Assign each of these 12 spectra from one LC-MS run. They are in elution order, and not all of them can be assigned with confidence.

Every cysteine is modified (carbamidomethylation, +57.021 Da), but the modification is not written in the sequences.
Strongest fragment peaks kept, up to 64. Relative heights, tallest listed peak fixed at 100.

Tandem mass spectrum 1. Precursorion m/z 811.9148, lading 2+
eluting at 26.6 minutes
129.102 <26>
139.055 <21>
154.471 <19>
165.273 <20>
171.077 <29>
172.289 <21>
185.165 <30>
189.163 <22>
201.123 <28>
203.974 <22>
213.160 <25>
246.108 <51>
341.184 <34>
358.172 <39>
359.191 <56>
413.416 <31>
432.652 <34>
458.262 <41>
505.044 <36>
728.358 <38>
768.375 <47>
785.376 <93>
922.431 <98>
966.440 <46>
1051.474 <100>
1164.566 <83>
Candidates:
1) STGLVLEHGHDLMGR as its M+1 isotope (confidence 99%)
Monoisotopic mass: 1620.8042 Da | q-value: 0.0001 | Protein match: Homoserine kinase (ANACAC_03243, B0MH06) | Measured neutral mass: 1621.815 Da (M+1 peak)
Ion assignments: b2-H2O (171.077), int LV-CO (185.165), int LV (213.160), b3 (246.108), b4-H2O (341.184), b4 (359.191), b5 (458.262), y6 (728.358), y7 (785.376), y8 (922.431), y9 (1051.474), y10 (1164.566)

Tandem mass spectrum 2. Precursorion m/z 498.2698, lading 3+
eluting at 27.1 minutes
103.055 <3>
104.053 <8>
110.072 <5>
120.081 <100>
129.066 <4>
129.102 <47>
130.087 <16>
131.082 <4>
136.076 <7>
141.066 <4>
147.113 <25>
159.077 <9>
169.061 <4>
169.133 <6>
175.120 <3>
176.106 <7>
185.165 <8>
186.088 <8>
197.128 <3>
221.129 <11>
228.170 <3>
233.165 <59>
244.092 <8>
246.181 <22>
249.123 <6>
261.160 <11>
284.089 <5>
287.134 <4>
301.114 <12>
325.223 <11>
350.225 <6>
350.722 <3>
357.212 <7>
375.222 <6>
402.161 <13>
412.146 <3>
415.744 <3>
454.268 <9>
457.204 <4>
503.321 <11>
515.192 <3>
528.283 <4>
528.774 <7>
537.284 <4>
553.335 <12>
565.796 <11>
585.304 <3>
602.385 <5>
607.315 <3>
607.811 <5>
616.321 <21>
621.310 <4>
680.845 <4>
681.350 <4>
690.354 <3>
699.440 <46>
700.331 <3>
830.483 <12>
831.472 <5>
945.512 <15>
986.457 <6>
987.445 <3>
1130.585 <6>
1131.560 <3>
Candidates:
1) LFTGQDMPVKEVK as its M+1 isotope (confidence 99%)
Monoisotopic mass: 1490.7803 Da | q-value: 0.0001 | Protein match: Shikimate dehydrogenase (NADP(+)) (aroE, B0ME96) | Measured neutral mass: 1491.788 Da (M+1 peak)
Ion assignments: Imm-M (104.053), Imm-F (120.081), y1-H2O (129.102), y1-NH3 (130.087), int TG-CO (131.082), int TG-H2O (141.066), y1 (147.113), int TG (159.077), int PV-CO (169.133), int GQ (186.088), int PV (197.128), int FT-CO (221.129), y2-H2O (228.170), a2 (233.165), int QD (244.092), y2 (246.181), int FT (249.123), b2 (261.160), int TGQ (287.134), int GQD (301.114), int PVK (325.223), y6++ (350.225), y3-H2O (357.212), y3 (375.222), int TGQD (402.161), y7++ (415.744), int PVKE (454.268), y4 (503.321), y9-H2O++ (528.283), y9-NH3++ (528.774), y9++ (537.284), int PVKEV (553.335), y10++ (565.796), y5 (602.385), y11-H2O++ (607.315), y11-NH3++ (607.811), y11++ (616.321), y12-H2O++ (680.845), y12-NH3++ (681.350), y6 (699.440), y7 (830.483), y8 (945.512), y10 (1130.585)

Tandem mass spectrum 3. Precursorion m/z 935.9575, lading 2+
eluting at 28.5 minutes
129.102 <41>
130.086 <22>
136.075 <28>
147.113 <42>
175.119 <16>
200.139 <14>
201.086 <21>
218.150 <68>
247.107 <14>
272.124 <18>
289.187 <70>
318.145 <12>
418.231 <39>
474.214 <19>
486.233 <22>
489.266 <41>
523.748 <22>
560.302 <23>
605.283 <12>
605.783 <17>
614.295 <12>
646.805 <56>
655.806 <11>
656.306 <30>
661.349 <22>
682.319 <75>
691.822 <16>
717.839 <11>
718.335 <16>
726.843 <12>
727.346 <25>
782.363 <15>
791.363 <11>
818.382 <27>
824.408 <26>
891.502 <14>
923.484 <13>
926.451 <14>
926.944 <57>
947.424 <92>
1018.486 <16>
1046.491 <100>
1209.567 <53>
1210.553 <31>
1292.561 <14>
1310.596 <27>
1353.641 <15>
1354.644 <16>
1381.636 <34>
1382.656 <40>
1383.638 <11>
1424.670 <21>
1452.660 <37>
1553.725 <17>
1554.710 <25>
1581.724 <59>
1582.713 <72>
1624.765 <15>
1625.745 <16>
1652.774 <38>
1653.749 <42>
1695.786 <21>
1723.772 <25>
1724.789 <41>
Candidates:
1) RAEEQGFEVYTAAEAAK as its M+1 isotope (confidence 99%)
Monoisotopic mass: 1868.8905 Da | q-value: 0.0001 | Protein match: Ketol-acid reductoisomerase (NADP(+)) (ilvC, B0MCX7) | Measured neutral mass: 1869.900 Da (M+1 peak)
Ion assignments: y1-H2O (129.102), y1-NH3 (130.086), Imm-Y (136.075), y1 (147.113), y2-H2O (200.139), int AE (201.086), y2 (218.150), int AAE (272.124), y3 (289.187), y4 (418.231), b8++ (474.214), b4 (486.233), y5 (489.266), b9++ (523.748), y6 (560.302), b10++ (605.283), b10++ 13C (605.783), b5 (614.295), b11-H2O++ (646.805), b11++ (655.806), b11++ 13C (656.306), y7 (661.349), b12-H2O++ (682.319), b13-H2O++ (717.839), b13-NH3++ (718.335), b13++ (726.843), b13++ 13C (727.346), b14-H2O++ (782.363), b14++ (791.363), b7 (818.382), y8 (824.408), y9 (923.484), prec-H2O++ (926.451), prec-NH3++ (926.944), b8 (947.424), b9 (1046.491), b10 (1209.567), b11 (1310.596), a12 (1353.641), a12 13C (1354.644), b12 (1381.636), b13 (1452.660), a14 (1553.725), b14 (1581.724), y15-H2O (1624.765), y15-NH3 (1625.745), b15 (1652.774), y16-H2O (1695.786), b16 (1723.772), b16 13C (1724.789)

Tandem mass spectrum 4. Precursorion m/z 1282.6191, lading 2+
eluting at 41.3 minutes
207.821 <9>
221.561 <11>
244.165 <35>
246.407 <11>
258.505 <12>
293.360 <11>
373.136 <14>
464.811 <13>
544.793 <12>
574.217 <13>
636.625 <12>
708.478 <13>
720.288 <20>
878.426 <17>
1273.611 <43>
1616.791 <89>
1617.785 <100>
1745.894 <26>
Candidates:
1) EFAENEVKPLAQDVDETEQFPK as its M+1 isotope (confidence 60%)
Measured neutral mass: 2563.224 Da (M+1 peak)
Ion assignments: y2 (244.165), int ENE (373.136), b5-NH3 (574.217), b6 (720.288), y7 (878.426), prec-NH3++ (1273.611), y14 (1616.791), y14 13C (1617.785)

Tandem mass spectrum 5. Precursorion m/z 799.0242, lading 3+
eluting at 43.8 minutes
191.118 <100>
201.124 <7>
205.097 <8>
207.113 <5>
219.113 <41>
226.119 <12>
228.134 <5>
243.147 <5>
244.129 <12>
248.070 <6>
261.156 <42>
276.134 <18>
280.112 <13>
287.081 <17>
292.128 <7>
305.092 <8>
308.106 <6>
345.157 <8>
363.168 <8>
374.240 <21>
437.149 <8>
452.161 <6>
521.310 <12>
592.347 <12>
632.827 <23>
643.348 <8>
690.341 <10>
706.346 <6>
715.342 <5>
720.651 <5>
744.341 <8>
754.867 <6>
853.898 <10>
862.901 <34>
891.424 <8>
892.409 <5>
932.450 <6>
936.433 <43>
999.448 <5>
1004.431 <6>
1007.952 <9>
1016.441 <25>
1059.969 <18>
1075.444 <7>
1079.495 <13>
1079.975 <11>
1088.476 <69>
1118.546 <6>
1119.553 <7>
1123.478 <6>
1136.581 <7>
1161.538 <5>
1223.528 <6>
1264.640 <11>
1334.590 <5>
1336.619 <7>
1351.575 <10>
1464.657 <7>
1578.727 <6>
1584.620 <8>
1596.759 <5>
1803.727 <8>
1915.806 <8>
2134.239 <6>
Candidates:
1) AFGSCFESEDQRAGMEAFLNK as its M+1 isotope (confidence 99%)
Monoisotopic mass: 2393.0416 Da | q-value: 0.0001 | Protein match: short-chain-enoyl-CoA hydratase (crt, B0M9N3) | Measured neutral mass: 2394.051 Da (M+1 peak)
Ion assignments: a2 (191.118), int FG (205.097), b2 (219.113), int LN (228.134), y2-H2O (243.147), y2-NH3 (244.129), int SC (248.070), y2 (261.156), b3 (276.134), int CF-CO (280.112), int GSC-H2O (287.081), int FGS (292.128), int GSC (305.092), int CF (308.106), b4-H2O (345.157), b4 (363.168), y3 (374.240), int CFE (437.149), int FGSC (452.161), y4 (521.310), y5 (592.347), y11++ (632.827), y12++ (690.341), y13++ (754.867), y15-H2O++ (853.898), y15++ (862.901), y16++ (936.433), y17++ (1016.441), y18++ (1059.969), y19-NH3++ (1079.975), y19++ (1088.476), y10-NH3 (1119.553), y10 (1136.581), y11 (1264.640), y14-NH3 (1578.727)

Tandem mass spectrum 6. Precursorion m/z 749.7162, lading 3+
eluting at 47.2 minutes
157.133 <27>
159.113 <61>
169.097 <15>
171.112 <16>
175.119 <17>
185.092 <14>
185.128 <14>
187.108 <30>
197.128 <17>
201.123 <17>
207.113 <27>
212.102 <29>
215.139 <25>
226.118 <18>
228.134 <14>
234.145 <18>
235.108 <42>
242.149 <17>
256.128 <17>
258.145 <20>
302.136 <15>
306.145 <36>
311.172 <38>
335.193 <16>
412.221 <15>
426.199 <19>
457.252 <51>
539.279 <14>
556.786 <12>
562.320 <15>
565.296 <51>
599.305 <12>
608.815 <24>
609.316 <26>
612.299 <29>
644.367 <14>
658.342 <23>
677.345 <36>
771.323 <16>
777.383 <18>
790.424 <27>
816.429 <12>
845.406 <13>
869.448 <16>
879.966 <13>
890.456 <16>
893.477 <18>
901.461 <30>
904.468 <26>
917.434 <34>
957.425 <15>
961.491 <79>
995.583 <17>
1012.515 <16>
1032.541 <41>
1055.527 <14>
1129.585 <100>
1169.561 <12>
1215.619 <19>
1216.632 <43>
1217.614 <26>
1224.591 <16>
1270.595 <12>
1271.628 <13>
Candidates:
1) SVDPNVTFGISPAGNIDNLTSK as its M+1 isotope (confidence 99%)
Monoisotopic mass: 2245.1226 Da | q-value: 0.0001 | Protein match: Glycosyl hydrolase-like 10 domain-containing protein (ANACAC_03512, B0MIQ7) | Measured neutral mass: 2246.127 Da (M+1 peak)
Ion assignments: a2 (159.113), b2-H2O (169.097), int GI (171.112), int SP (185.092), b2 (187.108), int LT-H2O (197.128), int VT (201.123), int PN (212.102), int LT (215.139), int PAG (226.118), int NI (228.134), y2 (234.145), int SPA (256.128), int GIS (258.145), b3 (302.136), int TFG (306.145), int PNV (311.172), y3 (335.193), int PNVT (412.221), int VDPN (426.199), y11-NH3++ (556.786), y5 (562.320), y11++ (565.296), y12++ (608.815), y12++ 13C (609.316), b6 (612.299), y6 (677.345), y7 (790.424), y8 (904.468), b9 (917.434), y9 (961.491), b10-H2O (1012.515), y10 (1032.541), y11 (1129.585), y12 (1216.632)

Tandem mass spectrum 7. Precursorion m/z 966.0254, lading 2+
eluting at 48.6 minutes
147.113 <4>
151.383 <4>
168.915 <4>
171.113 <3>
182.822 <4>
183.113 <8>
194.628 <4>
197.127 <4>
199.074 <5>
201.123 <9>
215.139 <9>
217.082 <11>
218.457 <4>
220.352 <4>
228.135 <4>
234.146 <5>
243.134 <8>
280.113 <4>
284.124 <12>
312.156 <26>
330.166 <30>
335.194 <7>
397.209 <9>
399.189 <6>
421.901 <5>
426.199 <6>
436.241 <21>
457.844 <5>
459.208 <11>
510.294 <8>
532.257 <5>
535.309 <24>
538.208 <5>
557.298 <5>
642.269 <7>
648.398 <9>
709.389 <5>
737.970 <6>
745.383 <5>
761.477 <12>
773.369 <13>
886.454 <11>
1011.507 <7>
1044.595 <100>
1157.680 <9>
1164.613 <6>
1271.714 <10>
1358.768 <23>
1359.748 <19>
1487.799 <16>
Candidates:
1) ISEIESNLPADLIVTTSK as its M+1 isotope (confidence 99%)
Monoisotopic mass: 1929.0306 Da | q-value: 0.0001 | Protein match: Galactitol-specific phosphotransferase enzyme IIB component (gatB, B0MJL5) | Measured neutral mass: 1930.036 Da (M+1 peak)
Ion assignments: y1 (147.113), b2-H2O (183.113), int SE-H2O (199.074), b2 (201.123), int EI-CO (215.139), int SE (217.082), int NL (228.135), y2 (234.146), int EI (243.134), int PAD (284.124), b3-H2O (312.156), b3 (330.166), y3 (335.194), int LPAD (397.209), y4 (436.241), int SEIE (459.208), int PADLI (510.294), y5 (535.309), y6 (648.398), y7 (761.477), b7 (773.369), b8 (886.454), y10 (1044.595), y11 (1157.680), y12 (1271.714), y13 (1358.768), y14 (1487.799)

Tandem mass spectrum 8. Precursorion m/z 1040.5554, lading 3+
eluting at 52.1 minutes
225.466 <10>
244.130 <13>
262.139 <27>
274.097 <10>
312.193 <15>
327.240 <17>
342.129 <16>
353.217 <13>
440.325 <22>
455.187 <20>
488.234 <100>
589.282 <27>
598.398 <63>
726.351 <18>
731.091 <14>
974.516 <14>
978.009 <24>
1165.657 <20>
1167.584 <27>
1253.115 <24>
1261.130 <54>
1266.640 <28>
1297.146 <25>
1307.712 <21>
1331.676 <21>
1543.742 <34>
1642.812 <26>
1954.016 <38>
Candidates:
1) KVVISAPAGNDLPTIVYNVNHDVLTPEDK as its M+1 isotope (confidence 90%)
Monoisotopic mass: 3117.6346 Da | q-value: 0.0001 | Protein match: Glyceraldehyde-3-phosphate dehydrogenase (gap, E6MEK7) | Measured neutral mass: 3118.644 Da (M+1 peak)
Ion assignments: y2-H2O (244.130), y2 (262.139), int LPT (312.193), b3 (327.240), int PED (342.129), b4 (440.325), int PAGND (455.187), y4 (488.234), y5 (589.282), b6 (598.398), b12 (1165.657), y10 (1167.584), y23++ (1261.130), y11 (1266.640), b25-NH3++ (1307.712), y25-NH3++ (1331.676), y13 (1543.742), y14 (1642.812), y17 (1954.016)

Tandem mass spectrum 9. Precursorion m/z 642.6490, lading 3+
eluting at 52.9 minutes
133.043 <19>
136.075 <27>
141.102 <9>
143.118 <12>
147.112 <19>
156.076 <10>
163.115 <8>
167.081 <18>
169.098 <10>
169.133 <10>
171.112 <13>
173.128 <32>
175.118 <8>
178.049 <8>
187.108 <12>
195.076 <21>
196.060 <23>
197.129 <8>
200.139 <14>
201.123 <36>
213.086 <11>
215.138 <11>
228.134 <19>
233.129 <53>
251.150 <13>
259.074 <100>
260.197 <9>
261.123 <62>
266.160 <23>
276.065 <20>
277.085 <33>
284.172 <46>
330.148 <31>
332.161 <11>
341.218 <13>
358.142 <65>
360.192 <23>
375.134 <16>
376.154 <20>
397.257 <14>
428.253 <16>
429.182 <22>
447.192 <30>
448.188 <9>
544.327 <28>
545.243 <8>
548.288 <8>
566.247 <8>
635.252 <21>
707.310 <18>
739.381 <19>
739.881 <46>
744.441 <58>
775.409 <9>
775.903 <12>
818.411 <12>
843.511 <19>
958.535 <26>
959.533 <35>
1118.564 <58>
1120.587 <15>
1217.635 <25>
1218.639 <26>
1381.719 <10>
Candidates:
1) EM[+15.9949]VAPYVCDVSLFLHK as its M+2 isotope (confidence 90%)
Monoisotopic mass: 1922.9270 Da | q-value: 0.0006 | Protein match: Adenylosuccinate synthetase (purA, B0MBL3) | Measured neutral mass: 1924.925 Da (M+2 peak)
Ion assignments: Imm-C(cam) (133.043), Imm-Y (136.075), int AP-CO (141.102), int VA-CO (143.118), y1 (147.112), int AP (169.098), int VA (171.112), int SL-CO (173.128), int VS (187.108), int SL (201.123), b2-CH4SO (213.086), int PY-CO (233.129), int LH (251.150), b2-H2O (259.074), int PY (261.123), y2-H2O (266.160), int CD (276.065), b2 (277.085), y2 (284.172), int APY (332.161), b3-H2O (358.142), int PYV (360.192), int VCD (375.134), b3 (376.154), y3 (397.257), b4-H2O (429.182), b4 (447.192), y4 (544.327), int PYVCD (635.252), b6 (707.310), y12++ (739.381), y12++ 13C (739.881), y6 (744.441), y7 (843.511), y8 (958.535), y8 13C (959.533), y9 (1118.564), y10 (1217.635), y10 13C (1218.639)

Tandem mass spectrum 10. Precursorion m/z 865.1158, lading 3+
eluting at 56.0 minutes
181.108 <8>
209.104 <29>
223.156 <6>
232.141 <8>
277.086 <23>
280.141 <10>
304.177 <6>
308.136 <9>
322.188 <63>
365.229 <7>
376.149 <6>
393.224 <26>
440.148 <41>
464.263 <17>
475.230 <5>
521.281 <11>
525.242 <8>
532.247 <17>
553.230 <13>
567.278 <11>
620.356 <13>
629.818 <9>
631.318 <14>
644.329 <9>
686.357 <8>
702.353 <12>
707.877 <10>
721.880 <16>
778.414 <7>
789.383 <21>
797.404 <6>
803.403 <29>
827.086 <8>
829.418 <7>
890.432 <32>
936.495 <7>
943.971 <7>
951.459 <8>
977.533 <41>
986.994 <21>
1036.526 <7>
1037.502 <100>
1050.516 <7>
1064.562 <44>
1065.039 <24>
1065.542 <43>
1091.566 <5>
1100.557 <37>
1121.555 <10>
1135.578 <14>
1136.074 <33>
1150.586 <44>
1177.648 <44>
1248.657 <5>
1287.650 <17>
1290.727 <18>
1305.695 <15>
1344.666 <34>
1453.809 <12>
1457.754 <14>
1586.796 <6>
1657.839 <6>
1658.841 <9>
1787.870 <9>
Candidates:
1) IAHAAGVSVEAELGHIFTSAVGGGEGR as its M+1 isotope (confidence 99%)
Monoisotopic mass: 2591.3092 Da | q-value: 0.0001 | Protein match: Ketose-bisphosphate aldolase (ANACAC_02672, B0MGG1) | Measured neutral mass: 2592.326 Da (M+1 peak)
Ion assignments: int AH-CO (181.108), int AH (209.104), y2 (232.141), int AHA (280.141), b3-H2O (304.177), b3 (322.188), a4 (365.229), b4 (393.224), b5 (464.263), y5 (475.230), b6 (521.281), y6 (532.247), y12-NH3++ (567.278), b7 (620.356), y7 (631.318), y13++ (644.329), y8 (702.353), b15++ (721.880), b16++ (778.414), y9 (789.383), y25+++ (803.403), y26+++ (827.086), y17++ (829.418), y10 (890.432), y20++ (986.994), y21++ (1036.526), y11 (1037.502), y22++ (1065.039), y22++ 13C (1065.542), y23-H2O++ (1091.566), y23++ (1100.557), b12 (1135.578), y24++ (1136.074), y12 (1150.586), b13 (1248.657), y13 (1287.650), b14 (1305.695), y14 (1344.666), y15 (1457.754), y16 (1586.796), y17 (1657.839), y17 13C (1658.841)

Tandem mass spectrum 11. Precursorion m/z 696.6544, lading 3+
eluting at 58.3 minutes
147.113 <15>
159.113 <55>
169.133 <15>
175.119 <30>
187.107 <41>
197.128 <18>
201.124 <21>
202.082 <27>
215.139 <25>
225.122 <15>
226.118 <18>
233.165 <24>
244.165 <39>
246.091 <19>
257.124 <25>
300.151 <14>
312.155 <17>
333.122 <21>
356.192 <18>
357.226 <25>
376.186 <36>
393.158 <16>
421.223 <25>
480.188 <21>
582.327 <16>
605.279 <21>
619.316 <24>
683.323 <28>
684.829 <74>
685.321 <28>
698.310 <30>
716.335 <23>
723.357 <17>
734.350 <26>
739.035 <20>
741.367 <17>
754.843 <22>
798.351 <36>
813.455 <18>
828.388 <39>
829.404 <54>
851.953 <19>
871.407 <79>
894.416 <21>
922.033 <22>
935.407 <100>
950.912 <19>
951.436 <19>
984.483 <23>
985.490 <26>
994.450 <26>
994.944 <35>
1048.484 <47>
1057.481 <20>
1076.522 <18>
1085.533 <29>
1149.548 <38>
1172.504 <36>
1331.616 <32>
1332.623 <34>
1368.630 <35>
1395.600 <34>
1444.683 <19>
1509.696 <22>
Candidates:
1) VSGGMFLDMTIHDFDM[+15.9949]VR as its M+1 isotope (confidence 99%)
Monoisotopic mass: 2085.9322 Da | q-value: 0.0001 | Protein match: Oxidoreductase, NAD-binding domain protein (ANACAC_02141, B0MFP2) | Measured neutral mass: 2086.941 Da (M+1 peak)
Ion assignments: a2 (159.113), y1 (175.119), b2 (187.107), int SGG (202.082), b3-H2O (226.118), int GGM (246.091), int SGGM (333.122), y3-CH4SO (357.226), int FLD (376.186), int GGMF (393.158), y3 (421.223), y5-CH4SO (619.316), y5 (683.323), y11++ (698.310), y6-CH4SO (734.350), y12++ (754.843), y6 (798.351), y13++ (828.388), y7-CH4SO (871.407), y7 (935.407), y16++ (950.912), y17++ (994.450), y17++ 13C (994.944), y8 (1048.484), y9-CH4SO (1085.533), y9 (1149.548), y11 (1395.600), y12-CH4SO (1444.683)

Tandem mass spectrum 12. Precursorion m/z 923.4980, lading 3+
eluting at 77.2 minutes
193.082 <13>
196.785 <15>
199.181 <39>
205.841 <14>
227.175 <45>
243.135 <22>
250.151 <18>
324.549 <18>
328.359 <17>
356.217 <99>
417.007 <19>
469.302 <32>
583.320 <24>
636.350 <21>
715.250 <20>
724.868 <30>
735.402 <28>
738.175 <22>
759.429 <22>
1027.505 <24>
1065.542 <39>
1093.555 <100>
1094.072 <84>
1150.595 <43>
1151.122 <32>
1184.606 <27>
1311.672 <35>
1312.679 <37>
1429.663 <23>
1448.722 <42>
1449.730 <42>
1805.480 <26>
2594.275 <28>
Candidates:
1) LLELIGGGPENIIHGAGDLYVTVFGGR as its M+1 isotope (confidence 60%)
2) LLELIGGGPEN[+0.9840]IIHGAGDLYVTVFGGR (confidence 30%)
Protein match: Glycerol-3-phosphate dehydrogenase (ANACAC_02734, B0MGL6) | Measured neutral mass: 2767.472 Da (M+1 peak)
Ion assignments (best match): a2 (199.181), b2 (227.175), int LE (243.135), b3 (356.217), b4 (469.302), y6 (636.350), y14++ (724.868), y22++ (1093.555), y13 (1311.672), y13 13C (1312.679), y14 (1448.722), y14 13C (1449.730)

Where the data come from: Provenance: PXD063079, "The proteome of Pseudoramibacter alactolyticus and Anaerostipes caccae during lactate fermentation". Species in the dataset: Anaerostipes caccae and Pseudoramibacter alactolyticus. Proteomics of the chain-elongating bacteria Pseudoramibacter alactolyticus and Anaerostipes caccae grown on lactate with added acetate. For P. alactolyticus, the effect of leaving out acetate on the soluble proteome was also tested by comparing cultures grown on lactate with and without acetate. Sample conditions: material: cells; time: mid-exponential phase. Peptides were produced with trypsin as the protease. Instrument and fragmentation method: Q Exactive, HCD.